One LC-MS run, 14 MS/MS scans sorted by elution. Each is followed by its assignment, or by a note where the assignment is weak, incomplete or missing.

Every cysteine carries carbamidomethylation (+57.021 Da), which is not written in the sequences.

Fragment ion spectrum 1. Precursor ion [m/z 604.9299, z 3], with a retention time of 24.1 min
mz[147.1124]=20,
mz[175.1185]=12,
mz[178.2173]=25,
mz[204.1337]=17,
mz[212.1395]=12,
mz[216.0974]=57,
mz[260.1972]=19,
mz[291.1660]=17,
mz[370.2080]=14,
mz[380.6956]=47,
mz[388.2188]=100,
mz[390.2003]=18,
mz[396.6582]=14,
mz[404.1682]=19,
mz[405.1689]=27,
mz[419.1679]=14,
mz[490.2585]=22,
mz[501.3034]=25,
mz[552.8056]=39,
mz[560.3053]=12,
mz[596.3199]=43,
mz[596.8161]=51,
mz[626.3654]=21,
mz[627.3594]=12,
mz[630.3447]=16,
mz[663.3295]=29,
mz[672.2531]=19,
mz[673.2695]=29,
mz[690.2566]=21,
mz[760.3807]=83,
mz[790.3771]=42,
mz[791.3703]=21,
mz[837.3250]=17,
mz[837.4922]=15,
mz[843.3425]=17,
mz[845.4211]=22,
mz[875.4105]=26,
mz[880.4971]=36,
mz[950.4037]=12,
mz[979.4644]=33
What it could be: {"EHHN(deam)GNFTDPSSVNEK": "more likely than not, 70%", "EHHNGN(deam)FTDPSSVNEK": "less likely, 25%"}
Measured neutral mass: 1811.768 Da
Ion assignments for the first candidate: 147.1124 (y1) | 380.6956 (y7(2+)) | 390.2003 (y3) | 404.1682 (b3) | 419.1679 (b7(2+)) | 663.3295 (y6) | 672.2531 (b6-18) | 690.2566 (b6) | 760.3807 (y7) | 837.3250 (b7) | 875.4105 (y8)

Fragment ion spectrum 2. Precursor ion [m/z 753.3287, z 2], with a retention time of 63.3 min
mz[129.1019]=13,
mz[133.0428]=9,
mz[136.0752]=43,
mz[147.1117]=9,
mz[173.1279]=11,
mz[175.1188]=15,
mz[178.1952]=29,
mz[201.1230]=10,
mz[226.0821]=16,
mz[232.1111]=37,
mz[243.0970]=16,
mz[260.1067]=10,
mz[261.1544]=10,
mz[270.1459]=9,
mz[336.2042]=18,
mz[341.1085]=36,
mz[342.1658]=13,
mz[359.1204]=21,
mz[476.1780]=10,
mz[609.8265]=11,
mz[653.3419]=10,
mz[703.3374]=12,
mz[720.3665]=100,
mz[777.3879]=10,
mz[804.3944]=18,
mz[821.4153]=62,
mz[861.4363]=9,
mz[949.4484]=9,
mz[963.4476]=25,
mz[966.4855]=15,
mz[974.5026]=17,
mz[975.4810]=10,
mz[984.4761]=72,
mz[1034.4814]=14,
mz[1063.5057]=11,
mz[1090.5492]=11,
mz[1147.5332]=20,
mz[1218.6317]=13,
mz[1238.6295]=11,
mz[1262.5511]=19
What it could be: {"ENDYYTPTGE(me)FR": "more likely than not, 70%", "ENDYYTPTGEFR(me)": "less likely, 5%"}
Measured neutral mass: 1504.643 Da
Ion assignments for the first candidate: 136.0752 (Imm-Y) | 175.1188 (y1) | 226.0821 (b2-18) | 341.1085 (b3-18) | 359.1204 (b3) | 703.3374 (y6-17) | 720.3665 (y6) | 804.3944 (y7-17) | 821.4153 (y7) | 984.4761 (y8) | 1147.5332 (y9)

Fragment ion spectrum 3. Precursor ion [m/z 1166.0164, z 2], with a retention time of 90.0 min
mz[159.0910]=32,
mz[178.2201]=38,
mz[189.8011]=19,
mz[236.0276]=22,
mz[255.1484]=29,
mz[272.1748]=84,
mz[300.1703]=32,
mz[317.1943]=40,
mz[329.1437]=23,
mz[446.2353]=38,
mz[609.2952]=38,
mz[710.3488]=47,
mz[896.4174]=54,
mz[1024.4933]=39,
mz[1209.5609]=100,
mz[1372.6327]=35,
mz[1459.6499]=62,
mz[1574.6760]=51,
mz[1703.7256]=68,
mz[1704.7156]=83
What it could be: {"WINDVEDSYGQQWTYEQR(me)": "more likely than not, 65%", "WINDVEDSYGQQWTYE(me)QR": "less likely, 25%"}
Measured neutral mass: 2330.018 Da
Ion assignments for the first candidate: 159.0910 (Imm-W) | 272.1748 (a2) | 300.1703 (b2) | 317.1943 (y2) | 329.1437 (internal NDV) | 446.2353 (y3) | 609.2952 (y4) | 710.3488 (y5) | 896.4174 (y6) | 1024.4933 (y7) | 1209.5609 (y9) | 1372.6327 (y10) | 1459.6499 (y11) | 1574.6760 (y12) | 1703.7256 (y13) | 1704.7156 (b14-18)

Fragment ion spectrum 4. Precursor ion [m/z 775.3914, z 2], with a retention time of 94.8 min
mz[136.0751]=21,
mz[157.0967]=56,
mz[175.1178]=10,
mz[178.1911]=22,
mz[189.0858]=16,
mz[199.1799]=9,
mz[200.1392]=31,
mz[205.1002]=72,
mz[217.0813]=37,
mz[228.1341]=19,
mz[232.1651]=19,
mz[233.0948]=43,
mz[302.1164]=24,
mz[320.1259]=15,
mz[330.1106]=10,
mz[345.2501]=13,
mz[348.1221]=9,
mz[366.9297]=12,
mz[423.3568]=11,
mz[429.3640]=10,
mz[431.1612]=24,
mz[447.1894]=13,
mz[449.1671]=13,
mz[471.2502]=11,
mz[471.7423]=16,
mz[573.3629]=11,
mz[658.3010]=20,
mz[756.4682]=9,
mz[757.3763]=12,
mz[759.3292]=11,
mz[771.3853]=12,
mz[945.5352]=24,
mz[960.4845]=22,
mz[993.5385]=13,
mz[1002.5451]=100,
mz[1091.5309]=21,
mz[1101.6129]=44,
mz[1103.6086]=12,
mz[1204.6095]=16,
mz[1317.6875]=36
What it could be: no confident match
Measured neutral mass: 1548.768 Da

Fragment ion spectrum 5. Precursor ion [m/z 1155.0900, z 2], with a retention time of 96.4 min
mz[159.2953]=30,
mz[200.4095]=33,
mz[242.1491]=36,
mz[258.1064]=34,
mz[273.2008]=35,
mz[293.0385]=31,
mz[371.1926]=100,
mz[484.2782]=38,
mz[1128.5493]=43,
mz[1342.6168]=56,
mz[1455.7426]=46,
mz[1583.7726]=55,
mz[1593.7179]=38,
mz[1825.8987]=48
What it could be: {"IQEIIEQLDVTTSE(me)YEKEK": "less likely, 10%", "IQEIIEQLDVTTSEYE(me)KEK": "less likely, 10%", "IQEIIEQLDVTTSEYEKE(me)K": "less likely, 10%"}
Measured neutral mass: 2308.165 Da
Ion assignments for the first candidate: 242.1491 (b2) | 258.1064 (internal QE) | 371.1926 (b3) | 484.2782 (b4) | 1128.5493 (y9) | 1342.6168 (y11) | 1455.7426 (y12) | 1583.7726 (y13) | 1825.8987 (y15)

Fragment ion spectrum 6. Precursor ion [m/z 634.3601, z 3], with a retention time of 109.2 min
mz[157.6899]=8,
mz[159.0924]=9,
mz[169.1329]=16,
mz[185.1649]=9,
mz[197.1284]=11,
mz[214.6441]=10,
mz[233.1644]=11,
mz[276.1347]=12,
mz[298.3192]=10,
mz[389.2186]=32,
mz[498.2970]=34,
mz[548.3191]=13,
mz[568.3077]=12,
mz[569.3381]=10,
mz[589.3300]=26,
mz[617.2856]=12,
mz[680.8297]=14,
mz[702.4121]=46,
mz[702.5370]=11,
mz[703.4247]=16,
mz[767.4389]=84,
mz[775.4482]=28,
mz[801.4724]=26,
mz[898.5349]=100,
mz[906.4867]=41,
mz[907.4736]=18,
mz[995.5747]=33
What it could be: {"SPLHLVQMPPVIVE(me)TAR": "less likely, 30%", "SPLHLVQMPPVIVETAR(me)": "less likely, 10%"}
Measured neutral mass: 1900.058 Da
Ion assignments for the first candidate: 169.1329 (internal PV-28) | 197.1284 (internal PV) | 498.2970 (y9(2+)) | 548.3191 (b5) | 589.3300 (y5) | 702.4121 (y6) | 775.4482 (b7) | 898.5349 (y8) | 906.4867 (b8)

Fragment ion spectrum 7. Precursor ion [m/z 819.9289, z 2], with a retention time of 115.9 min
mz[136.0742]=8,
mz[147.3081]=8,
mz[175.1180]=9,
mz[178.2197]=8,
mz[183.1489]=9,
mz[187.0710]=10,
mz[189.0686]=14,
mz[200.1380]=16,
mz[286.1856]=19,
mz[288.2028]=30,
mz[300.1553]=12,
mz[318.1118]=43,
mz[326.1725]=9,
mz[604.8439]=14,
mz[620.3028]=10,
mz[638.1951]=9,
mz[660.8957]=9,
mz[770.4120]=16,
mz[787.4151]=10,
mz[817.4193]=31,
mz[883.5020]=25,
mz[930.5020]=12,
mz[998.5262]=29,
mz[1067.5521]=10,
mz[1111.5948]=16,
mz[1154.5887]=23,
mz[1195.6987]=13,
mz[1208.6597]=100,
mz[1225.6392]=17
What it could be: {"MGELPLDINIQEPR(me)": "about even, 40%", "MGELPLDINIQE(me)PR": "about even, 40%"}
Measured neutral mass: 1637.843 Da
Ion assignments for the first candidate: 187.0710 (internal GE) | 189.0686 (b2) | 286.1856 (y2) | 300.1553 (internal GEL) | 318.1118 (b3) | 326.1725 (internal PLD) | 604.8439 (y10(2+)) | 770.4120 (y6) | 883.5020 (y7) | 998.5262 (y8) | 1111.5948 (y9) | 1208.6597 (y10)

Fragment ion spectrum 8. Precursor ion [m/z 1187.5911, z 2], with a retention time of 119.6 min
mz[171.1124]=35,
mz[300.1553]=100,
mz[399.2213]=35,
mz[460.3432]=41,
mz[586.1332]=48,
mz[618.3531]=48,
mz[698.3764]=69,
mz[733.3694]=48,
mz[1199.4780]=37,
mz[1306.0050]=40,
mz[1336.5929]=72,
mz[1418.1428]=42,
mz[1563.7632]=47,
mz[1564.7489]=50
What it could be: {"AVELLGDIVQNCSLEDSQIE(me)K": "less likely, 35%"}
Measured neutral mass: 2373.168 Da
Ion assignments: 171.1124 (b2) | 300.1553 (b3) | 399.2213 (internal LLGD) | 618.3531 (y5) | 698.3764 (b7) | 733.3694 (y6) | 1336.5929 (y11) | 1563.7632 (y13)

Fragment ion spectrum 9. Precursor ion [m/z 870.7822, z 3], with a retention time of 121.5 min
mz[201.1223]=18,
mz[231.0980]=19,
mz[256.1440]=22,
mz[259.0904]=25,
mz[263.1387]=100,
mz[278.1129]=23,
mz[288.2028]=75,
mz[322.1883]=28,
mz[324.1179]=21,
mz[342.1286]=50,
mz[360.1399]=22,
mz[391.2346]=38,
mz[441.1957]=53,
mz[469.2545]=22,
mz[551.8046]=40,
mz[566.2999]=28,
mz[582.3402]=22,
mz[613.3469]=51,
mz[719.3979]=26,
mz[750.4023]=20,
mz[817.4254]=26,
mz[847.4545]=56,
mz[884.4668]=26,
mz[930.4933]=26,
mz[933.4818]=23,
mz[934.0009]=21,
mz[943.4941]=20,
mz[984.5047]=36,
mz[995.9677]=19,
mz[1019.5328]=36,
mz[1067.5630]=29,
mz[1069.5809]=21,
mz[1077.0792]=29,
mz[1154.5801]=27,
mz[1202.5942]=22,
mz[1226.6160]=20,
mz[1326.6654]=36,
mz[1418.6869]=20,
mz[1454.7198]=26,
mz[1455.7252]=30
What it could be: {"EETVLATVQ(deam)ALQTASHLSQQADLR": "about even, 45%", "EETVLATVQALQ(deam)TASHLSQQADLR": "less likely, 30%", "EETVLATVQALQTASHLSQQADLR at M+1": "less likely, 10%"}
Measured neutral mass: 2609.325 Da
Ion assignments for the first candidate: 231.0980 (a2) | 259.0904 (b2) | 288.2028 (y2) | 342.1286 (b3-18) | 360.1399 (b3) | 441.1957 (b4-18) | 817.4254 (y7) | 884.4668 (y16(2+)) | 930.4933 (y8) | 934.0009 (y17(2+)) | 984.5047 (y18(2+)) | 1067.5630 (y9) | 1154.5801 (y10) | 1326.6654 (y12) | 1454.7198 (y13) | 1455.7252 (y13+i)

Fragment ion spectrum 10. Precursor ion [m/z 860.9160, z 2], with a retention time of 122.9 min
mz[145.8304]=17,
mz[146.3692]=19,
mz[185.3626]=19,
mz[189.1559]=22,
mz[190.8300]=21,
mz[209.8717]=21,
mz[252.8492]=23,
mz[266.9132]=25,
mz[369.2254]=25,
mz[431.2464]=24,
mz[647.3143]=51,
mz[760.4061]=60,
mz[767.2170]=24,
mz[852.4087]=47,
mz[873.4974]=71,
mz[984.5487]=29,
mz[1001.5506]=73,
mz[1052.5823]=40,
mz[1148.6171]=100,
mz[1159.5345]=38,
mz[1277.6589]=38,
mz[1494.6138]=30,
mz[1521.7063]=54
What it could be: {"QADEEFQILANSWR(me)": "highly likely, 85%"}
Formula: C76H113N21O25
Calculated monoisotopic mass: 1719.8216 Da
Bonds covered: 5 of 13
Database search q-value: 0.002
Measured neutral mass: 1719.817 Da
Ion assignments: 760.4061 (y6) | 852.4087 (prec-17(2+)) | 873.4974 (y7) | 1001.5506 (y8) | 1148.6171 (y9) | 1277.6589 (y10)

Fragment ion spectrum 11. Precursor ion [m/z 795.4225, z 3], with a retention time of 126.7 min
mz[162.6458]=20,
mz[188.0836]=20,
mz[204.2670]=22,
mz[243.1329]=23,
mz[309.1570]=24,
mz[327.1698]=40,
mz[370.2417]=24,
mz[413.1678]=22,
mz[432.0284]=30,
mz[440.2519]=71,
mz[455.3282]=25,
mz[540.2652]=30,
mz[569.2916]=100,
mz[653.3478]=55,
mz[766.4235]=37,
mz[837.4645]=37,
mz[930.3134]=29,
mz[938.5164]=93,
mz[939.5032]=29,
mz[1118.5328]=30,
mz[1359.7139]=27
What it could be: {"KQIGYDVLAEDTITALLHNNR": "highly likely, 90%"}
Formula: C104H170N30O34
Calculated monoisotopic mass: 2383.2496 Da
Bonds covered: 6 of 20
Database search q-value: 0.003
Measured neutral mass: 2383.246 Da
Ion assignments: 370.2417 (b3) | 540.2652 (y4) | 653.3478 (y5) | 766.4235 (y6) | 837.4645 (y7) | 938.5164 (y8)

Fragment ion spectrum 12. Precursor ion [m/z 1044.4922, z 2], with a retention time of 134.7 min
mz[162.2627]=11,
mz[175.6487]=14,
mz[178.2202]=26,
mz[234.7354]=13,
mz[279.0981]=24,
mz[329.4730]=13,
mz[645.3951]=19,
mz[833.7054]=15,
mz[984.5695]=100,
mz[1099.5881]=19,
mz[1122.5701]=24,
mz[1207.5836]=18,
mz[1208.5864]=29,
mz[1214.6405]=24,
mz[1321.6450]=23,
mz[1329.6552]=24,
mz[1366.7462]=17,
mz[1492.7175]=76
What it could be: {"YDFGIYDDDPEIITLE(me)R": "less likely, 25%", "YDFGIYDDDPEIITLER(me)": "less likely, 10%"}
Measured neutral mass: 2086.970 Da
Ion assignments for the first candidate: 279.0981 (b2) | 645.3951 (y5) | 984.5695 (y8) | 1099.5881 (y9) | 1214.6405 (y10) | 1329.6552 (y11) | 1492.7175 (y12)

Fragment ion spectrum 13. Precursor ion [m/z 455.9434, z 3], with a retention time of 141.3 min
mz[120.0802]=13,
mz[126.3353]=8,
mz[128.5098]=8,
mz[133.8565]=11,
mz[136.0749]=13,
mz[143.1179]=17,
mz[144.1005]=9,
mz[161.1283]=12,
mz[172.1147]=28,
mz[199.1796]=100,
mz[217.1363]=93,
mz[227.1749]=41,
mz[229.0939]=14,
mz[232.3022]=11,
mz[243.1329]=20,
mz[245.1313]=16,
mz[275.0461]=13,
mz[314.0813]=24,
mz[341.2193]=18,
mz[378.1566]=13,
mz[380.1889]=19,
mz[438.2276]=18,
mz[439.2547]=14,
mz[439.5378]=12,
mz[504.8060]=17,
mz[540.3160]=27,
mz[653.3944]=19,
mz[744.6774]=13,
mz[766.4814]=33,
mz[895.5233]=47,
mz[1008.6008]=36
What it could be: {"MLLLEILHEIK(me)": "highly likely, 90%"}
Formula: C64H112N14O16S
Calculated monoisotopic mass: 1364.8101 Da
Bonds covered: 7 of 10
Measured neutral mass: 1364.808 Da
Ion assignments: 143.1179 (y1-18) | 144.1005 (y1-17) | 161.1283 (y1) | 199.1796 (internal LL-28) | 217.1363 (a2) | 227.1749 (internal LL) | 243.1329 (internal LE) | 245.1313 (b2) | 380.1889 (internal LHE) | 439.2547 (y7-18(2+)) | 504.8060 (y8(2+)) | 540.3160 (y4) | 653.3944 (y5) | 766.4814 (y6) | 895.5233 (y7) | 1008.6008 (y8)

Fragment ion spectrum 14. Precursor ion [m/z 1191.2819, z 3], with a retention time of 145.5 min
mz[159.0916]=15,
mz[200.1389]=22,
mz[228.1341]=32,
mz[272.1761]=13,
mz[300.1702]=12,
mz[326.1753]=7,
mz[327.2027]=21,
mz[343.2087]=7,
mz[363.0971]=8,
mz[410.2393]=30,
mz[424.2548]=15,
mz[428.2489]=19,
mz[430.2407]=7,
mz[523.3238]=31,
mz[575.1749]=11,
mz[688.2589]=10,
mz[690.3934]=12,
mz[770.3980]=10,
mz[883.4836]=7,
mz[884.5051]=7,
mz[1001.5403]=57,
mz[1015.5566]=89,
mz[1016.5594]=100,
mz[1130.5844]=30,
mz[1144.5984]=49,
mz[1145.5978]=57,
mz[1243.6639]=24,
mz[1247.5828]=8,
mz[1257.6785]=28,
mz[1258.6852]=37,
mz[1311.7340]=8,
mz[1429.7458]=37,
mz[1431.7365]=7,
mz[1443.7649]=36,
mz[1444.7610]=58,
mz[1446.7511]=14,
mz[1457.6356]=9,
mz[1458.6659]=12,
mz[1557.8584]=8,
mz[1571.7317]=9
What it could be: {"NLVTLPNTTATAILCSDETIWLEPEVLFSGPR(me)": "less likely, 35%"}
Measured neutral mass: 3570.824 Da
Ion assignments: 159.0916 (Imm-W) | 200.1389 (a2) | 228.1341 (b2) | 272.1761 (internal IW-28) | 300.1702 (internal IW) | 327.2027 (b3) | 343.2087 (y3) | 363.0971 (internal CSD) | 410.2393 (b4-18) | 428.2489 (b4) | 430.2407 (y4) | 523.3238 (b5-18) | 690.3934 (y6) | 1015.5566 (y9) | 1016.5594 (y9+i) | 1144.5984 (y10) | 1145.5978 (y10+i) | 1257.6785 (y11) | 1258.6852 (y11+i) | 1443.7649 (y12) | 1444.7610 (y12+i)

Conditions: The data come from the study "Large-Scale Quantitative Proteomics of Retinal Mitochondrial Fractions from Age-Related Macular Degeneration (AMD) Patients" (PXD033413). Sample species: Homo sapiens. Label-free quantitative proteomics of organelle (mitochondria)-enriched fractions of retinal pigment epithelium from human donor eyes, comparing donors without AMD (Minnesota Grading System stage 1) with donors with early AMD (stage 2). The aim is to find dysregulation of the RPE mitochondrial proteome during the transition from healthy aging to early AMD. Sample details: material: retinal pigment epithelium, organelle-enriched fraction; clinical group: early AMD (Minnesota Grading System stage 2). enzyme=trypsin. Mass spectrometer used: Orbitrap Fusion Lumos.